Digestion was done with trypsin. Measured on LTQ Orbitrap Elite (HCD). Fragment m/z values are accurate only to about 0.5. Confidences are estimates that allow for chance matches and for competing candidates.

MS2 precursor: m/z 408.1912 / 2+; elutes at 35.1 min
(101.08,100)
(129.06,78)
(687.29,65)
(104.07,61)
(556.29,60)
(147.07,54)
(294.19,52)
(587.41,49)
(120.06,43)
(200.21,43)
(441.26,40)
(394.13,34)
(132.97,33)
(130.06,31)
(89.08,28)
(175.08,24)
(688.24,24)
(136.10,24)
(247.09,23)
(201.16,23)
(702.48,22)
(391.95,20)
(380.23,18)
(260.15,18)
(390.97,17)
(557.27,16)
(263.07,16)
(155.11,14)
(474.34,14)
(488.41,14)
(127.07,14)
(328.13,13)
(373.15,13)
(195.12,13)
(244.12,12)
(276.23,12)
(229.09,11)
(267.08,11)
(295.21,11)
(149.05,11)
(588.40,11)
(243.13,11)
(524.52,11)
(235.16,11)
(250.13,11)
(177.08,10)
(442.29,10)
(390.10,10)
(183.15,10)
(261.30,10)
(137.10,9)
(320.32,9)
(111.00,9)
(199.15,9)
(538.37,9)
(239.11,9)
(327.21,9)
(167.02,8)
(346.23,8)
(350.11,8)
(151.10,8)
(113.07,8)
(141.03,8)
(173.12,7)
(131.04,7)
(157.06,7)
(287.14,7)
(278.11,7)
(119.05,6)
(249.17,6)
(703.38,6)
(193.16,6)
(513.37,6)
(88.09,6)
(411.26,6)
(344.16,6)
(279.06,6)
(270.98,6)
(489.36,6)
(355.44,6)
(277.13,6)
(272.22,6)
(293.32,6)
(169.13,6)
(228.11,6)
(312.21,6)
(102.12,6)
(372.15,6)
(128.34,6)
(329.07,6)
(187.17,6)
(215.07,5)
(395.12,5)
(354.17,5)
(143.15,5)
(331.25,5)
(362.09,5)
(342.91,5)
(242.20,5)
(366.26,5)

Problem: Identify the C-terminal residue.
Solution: Lysine, K.

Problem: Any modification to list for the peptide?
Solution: The answer is no.

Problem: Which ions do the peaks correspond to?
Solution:
101.08  a2+
104.07  M immonium
111.00  b2-H2O+
120.06  F immonium
129.06  b2+
147.07  y1+
260.15  b3+
294.19  y2+
441.26  y3+
442.29  y3+ iso1
556.29  y4+
557.27  y4+ iso1
687.29  y5+
688.24  y5+ iso1

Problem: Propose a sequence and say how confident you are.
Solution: GAMDFFK [0.99]

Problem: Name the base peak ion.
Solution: You are looking at a2+ at m/z 101.08, which corresponds to the first 2 residues (GA), charge 1+, minus CO.

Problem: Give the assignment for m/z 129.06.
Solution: The m/z 129.06 peak is b2+, meaning the first 2 residues (GA), charge 1+.

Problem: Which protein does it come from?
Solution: cellulase (Ccel_0428, B8I5Z4, Ruminiclostridium cellulolyticum), residues 159 to 165.

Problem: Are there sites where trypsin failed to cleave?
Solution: None were missed.